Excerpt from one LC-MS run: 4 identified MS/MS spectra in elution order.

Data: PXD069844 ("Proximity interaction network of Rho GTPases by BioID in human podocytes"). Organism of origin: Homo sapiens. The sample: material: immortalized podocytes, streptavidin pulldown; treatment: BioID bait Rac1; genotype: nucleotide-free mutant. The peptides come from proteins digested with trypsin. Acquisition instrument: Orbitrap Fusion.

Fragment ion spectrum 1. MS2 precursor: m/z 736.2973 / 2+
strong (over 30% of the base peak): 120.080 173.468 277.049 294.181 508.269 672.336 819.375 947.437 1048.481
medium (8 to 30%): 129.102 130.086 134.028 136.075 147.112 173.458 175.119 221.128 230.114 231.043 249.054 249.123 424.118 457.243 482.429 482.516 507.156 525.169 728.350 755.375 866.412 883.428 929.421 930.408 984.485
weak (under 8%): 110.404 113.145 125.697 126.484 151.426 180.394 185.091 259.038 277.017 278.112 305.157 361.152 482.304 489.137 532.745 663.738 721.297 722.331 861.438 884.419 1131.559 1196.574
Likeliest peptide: C[Carboxymethyl]DFTQM[Oxidation]SQYFK
Posterior probability: 0.99
Peak identities: 147.11 y(1)+ +K; 294.18 y(2)+ +F; 457.24 y(3)+ +Y; 672.34 y(5)+ +SQ; 819.38 y(6)+ +M[Oxidation]; 947.44 y(7)+ +Q; 1048.48 y(8)+ +T; 277.05 b(2)+ +C[Carboxymethyl]D; 424.12 b(3)+ +F; 525.17 b(4)+ +T; 129.10 y(1)-H2O+; 130.09 y(1)-NH3+; 755.38 y(6)-CH4SO+; 883.43 y(7)-CH4SO+; 929.42 y(7)-H2O+; 930.41 y(7)-NH3+; 984.49 y(8)-CH4SO+; 259.04 b(2)-H2O+; 507.16 b(4)-H2O+; 134.03 a(1)+; 249.05 a(2)+; 221.13 int(FT-CO); 230.11 int(TQ); 249.12 int(FT); 120.08 F immonium; 136.08 Y immonium

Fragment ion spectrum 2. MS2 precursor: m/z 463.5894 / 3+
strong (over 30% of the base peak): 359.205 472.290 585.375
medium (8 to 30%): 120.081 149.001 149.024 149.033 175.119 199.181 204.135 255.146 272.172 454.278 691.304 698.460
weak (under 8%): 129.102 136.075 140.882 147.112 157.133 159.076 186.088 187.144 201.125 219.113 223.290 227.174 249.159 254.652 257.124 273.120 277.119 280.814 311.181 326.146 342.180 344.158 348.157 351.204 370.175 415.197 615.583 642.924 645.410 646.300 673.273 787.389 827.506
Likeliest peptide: ASGQAFELILSPR
Posterior probability: 0.99
Peak identities: 175.12 y(1)+ +R; 272.17 y(2)+ +P; 359.21 y(3)+ +S; 472.29 y(4)+ +L; 585.38 y(5)+ +I; 698.46 y(6)+ +L; 827.51 y(7)+ +E; 159.08 b(2)+ +AS; 344.16 b(4)+ +GQ; 415.20 b(5)+ +A; 691.30 b(7)+ +FE; 255.15 y(2)-NH3+; 342.18 y(3)-NH3+; 454.28 y(4)-H2O+; 326.15 b(4)-H2O+; 186.09 int(GQ); 199.18 int(LI-CO); 201.13 int(LS); 219.11 int(AF); 227.17 int(LI); 257.12 int(GQA); 273.12 int(SGQ); 277.12 int(FE); 348.16 int(AFE); 120.08 F immonium

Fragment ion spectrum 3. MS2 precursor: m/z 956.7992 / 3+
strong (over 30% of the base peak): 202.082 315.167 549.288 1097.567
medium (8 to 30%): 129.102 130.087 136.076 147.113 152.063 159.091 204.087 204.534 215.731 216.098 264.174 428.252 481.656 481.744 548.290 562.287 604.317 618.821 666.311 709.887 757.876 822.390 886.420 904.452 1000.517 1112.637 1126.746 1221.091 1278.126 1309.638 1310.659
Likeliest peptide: SNILWDKEHIYDEQPPNVEEWVK
Posterior probability: 0.90
Peak identities: 147.11 y(1)+ +K; 1000.52 y(8)+; 1097.57 y(9)+ +P; 549.29 y(9)++; 1221.09 y(19)++; 202.08 b(2)+ +SN; 315.17 b(3)+ +I; 428.25 b(4)+ +L; 562.29 b(9)++; 618.82 b(10)++ +I; 757.88 b(12)++ +YD; 822.39 b(13)++ +E; 886.42 b(14)++ +Q; 129.10 y(1)-H2O+; 130.09 y(1)-NH3+; 604.32 y(10)-H2O++; 666.31 int(PPNVEE); 136.08 Y immonium; 159.09 W immonium

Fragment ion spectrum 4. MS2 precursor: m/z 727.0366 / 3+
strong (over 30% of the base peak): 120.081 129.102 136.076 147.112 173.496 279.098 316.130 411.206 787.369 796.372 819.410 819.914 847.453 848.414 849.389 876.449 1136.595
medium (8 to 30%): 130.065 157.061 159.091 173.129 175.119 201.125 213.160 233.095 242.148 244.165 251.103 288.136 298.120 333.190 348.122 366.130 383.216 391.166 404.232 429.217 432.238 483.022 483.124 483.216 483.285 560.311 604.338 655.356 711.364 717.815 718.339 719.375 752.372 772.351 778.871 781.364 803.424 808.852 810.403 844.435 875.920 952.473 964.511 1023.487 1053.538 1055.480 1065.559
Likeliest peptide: EWLLAEETAATASAIEAM[Oxidation]KK
Posterior probability: 0.90
Peak identities: 147.11 y(1)+ +K; 964.51 y(9)+; 1065.56 y(10)+ +T; 1136.60 y(11)+ +A; 719.38 y(14)++ +ETA; 819.41 y(16)++ +AE; 316.13 b(2)+ +EW; 429.22 b(3)+ +L; 129.10 y(1)-H2O+; 404.23 y(3)-H2O+; 876.45 y(8)-NH3+; 810.40 y(16)-H2O++; 298.12 b(2)-H2O+; 411.21 b(3)-H2O+; 288.14 a(2)+; 348.12 int(EAM[Oxidation]); 159.09 W immonium; 819.91 y(16)++ M+1